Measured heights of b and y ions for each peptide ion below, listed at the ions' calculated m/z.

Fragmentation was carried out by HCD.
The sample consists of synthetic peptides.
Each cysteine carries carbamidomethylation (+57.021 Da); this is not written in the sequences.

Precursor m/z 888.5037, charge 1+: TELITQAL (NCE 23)
	{132.102, 1} y1
	{231.098, 5} b2
	{331.198, 14} y3
	{344.182, 38} b3
	{432.245, 53} y4
	{457.266, 34} b4
	{545.329, 13} y5
	{558.313, 25} b5
	{658.413, 12} y6
	{686.372, 49} b6
	{757.409, 100} b7

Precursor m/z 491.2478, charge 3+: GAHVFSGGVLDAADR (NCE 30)
	{129.066, 2} b2
	{175.119, 16} y1
	{266.125, 8} b3
	{290.146, 4} y2
	{330.669, 6} y6++
	{357.172, 3} b8++
	{361.183, 18} y3
	{365.193, 11} b4
	{406.706, 3} b9++
	{432.220, 53} y4
	{512.262, 7} b5
	{547.247, 100} y5
	{599.294, 3} b6
	{660.331, 39} y6
	{713.337, 53} b8
	{812.405, 53} b9

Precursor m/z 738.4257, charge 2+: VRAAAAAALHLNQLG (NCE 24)
	{317.182, 6} y3
	{431.225, 4} y4
	{466.775, 17} b10++
	{523.317, 16} b11++
	{540.325, 3} b6
	{544.309, 4} y5
	{580.338, 27} b12++
	{611.362, 5} b7
	{644.368, 91} b13++
	{681.368, 14} y6
	{682.399, 11} b8
	{700.910, 100} b14++
	{794.452, 5} y7
	{795.484, 23} b9
	{865.489, 3} y8
	{932.542, 12} b10
	{1045.626, 12} b11
	{1220.675, 2} y13

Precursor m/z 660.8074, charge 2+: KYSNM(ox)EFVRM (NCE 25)
	{150.058, 5} y1
	{292.166, 34} b2
	{306.159, 16} y2
	{405.228, 12} y3
	{552.296, 16} y4
	{586.282, 40} b9++
	{596.760, 22} y9++
	{681.339, 16} y5
	{769.319, 7} b6
	{828.374, 18} y6
	{916.387, 8} b7
	{942.417, 20} y7
	{1015.455, 11} b8
	{1029.449, 100} y8
	{1192.513, 73} y9

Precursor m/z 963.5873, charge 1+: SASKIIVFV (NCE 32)
	{159.076, 3} b2
	{246.108, 5} b3
	{265.155, 3} y2
	{364.223, 1} y3
	{374.203, 35} b4
	{487.287, 100} b5
	{600.372, 64} b6
	{699.440, 41} b7
	{718.486, 1} y6
	{846.508, 12} b8

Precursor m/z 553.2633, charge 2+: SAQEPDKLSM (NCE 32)
	{150.058, 37} y1
	{159.076, 39} b2
	{237.090, 37} y2
	{287.135, 21} b3
	{345.678, 25} y6++
	{416.178, 19} b4
	{478.269, 12} y4
	{593.296, 6} y5
	{690.349, 100} y6
	{819.392, 17} y7
	{869.436, 19} b8
	{956.468, 7} b9

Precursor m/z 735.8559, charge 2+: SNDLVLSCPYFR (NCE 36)
	{175.119, 14} y1
	{202.082, 28} b2
	{317.109, 100} b3
	{322.187, 4} y2
	{430.193, 16} b4
	{485.251, 2} y3
	{529.262, 2} b5
	{582.303, 20} y4
	{742.334, 14} y5
	{829.366, 44} y6
	{942.450, 76} y7
	{1041.519, 36} y8
	{1154.603, 6} y9
	{1269.630, 3} y10

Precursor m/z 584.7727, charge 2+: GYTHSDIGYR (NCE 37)
	{175.119, 28} y1
	{221.092, 30} b2
	{322.140, 4} b3
	{338.182, 3} y2
	{395.204, 18} y3
	{424.206, 57} y7++
	{459.199, 4} b4
	{474.730, 13} y8++
	{508.288, 100} y4
	{546.231, 2} b5
	{556.262, 1} y9++
	{623.315, 26} y5
	{661.258, 4} b6
	{710.347, 91} y6
	{774.342, 1} b7
	{831.363, 2} b8
	{847.406, 31} y7
	{948.453, 15} y8
	{994.427, 1} b9

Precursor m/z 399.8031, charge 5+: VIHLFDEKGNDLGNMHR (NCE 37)
	{156.593, 11} y2++
	{175.119, 87} y1
	{213.160, 3} b2
	{222.113, 4} y3++
	{307.645, 8} y5++
	{312.178, 69} y2
	{350.219, 28} b3
	{364.187, 5} y6++
	{443.218, 36} y3
	{557.261, 29} y4
	{571.280, 4} y10++
	{614.283, 100} y5
	{727.367, 26} y6
	{842.394, 10} y7
	{842.412, 10} b15++
	{956.437, 4} y8
	{1013.458, 16} y9
	{1141.553, 3} y10

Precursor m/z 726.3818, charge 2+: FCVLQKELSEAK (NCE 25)
	{147.113, 34} y1
	{218.150, 86} y2
	{308.106, 100} b2
	{347.193, 10} y3
	{407.175, 81} b3
	{434.225, 28} y4
	{520.259, 19} b4
	{523.298, 8} y9++
	{547.309, 22} y5
	{572.832, 35} y10++
	{648.317, 20} b5
	{652.848, 61} y11++
	{676.351, 33} y6
	{804.446, 57} y7
	{905.455, 18} b7
	{932.505, 74} y8
	{1018.539, 10} b8
	{1045.589, 97} y9
	{1105.571, 7} b9
	{1144.657, 72} y10
	{1234.614, 38} b10
	{1305.651, 17} b11

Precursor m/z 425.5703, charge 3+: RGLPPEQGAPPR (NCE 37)
	{175.119, 17} y1
	{185.116, 6} y3++
	{212.637, 17} b4++
	{214.130, 3} b2
	{261.163, 3} b5++
	{272.172, 11} y2
	{325.685, 1} b6++
	{327.214, 100} b3
	{369.224, 23} y3
	{418.225, 1} b8++
	{424.267, 12} b4
	{440.262, 7} y4
	{497.283, 33} y5
	{521.319, 1} b5
	{625.342, 12} y6
	{650.362, 18} b6
	{754.384, 4} y7
	{778.421, 1} b7
	{835.442, 2} b8
	{851.437, 1} y8

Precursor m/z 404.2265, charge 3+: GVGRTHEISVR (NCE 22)
	{157.097, 6} b2
	{175.119, 5} y1
	{274.187, 2} y2
	{304.667, 24} b6++
	{361.219, 22} y3
	{369.188, 40} b7++
	{370.706, 3} y6++
	{425.730, 10} b8++
	{469.246, 3} b9++
	{471.267, 1} b5
	{474.303, 29} y4
	{518.780, 2} b10++
	{527.791, 100} y9++
	{603.346, 23} y5
	{608.326, 10} b6
	{737.369, 3} b7

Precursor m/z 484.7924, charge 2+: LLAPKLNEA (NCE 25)
	{219.098, 1} y2
	{227.175, 59} b2
	{298.213, 16} b3
	{333.140, 1} y3
	{336.190, 5} y6++
	{371.708, 7} y7++
	{428.250, 1} y8++
	{440.269, 2} b8++
	{446.225, 1} y4
	{523.360, 1} b5
	{574.320, 4} y5
	{636.444, 1} b6
	{671.372, 57} y6
	{742.409, 100} y7
	{750.487, 3} b7
	{855.493, 13} y8
	{879.530, 4} b8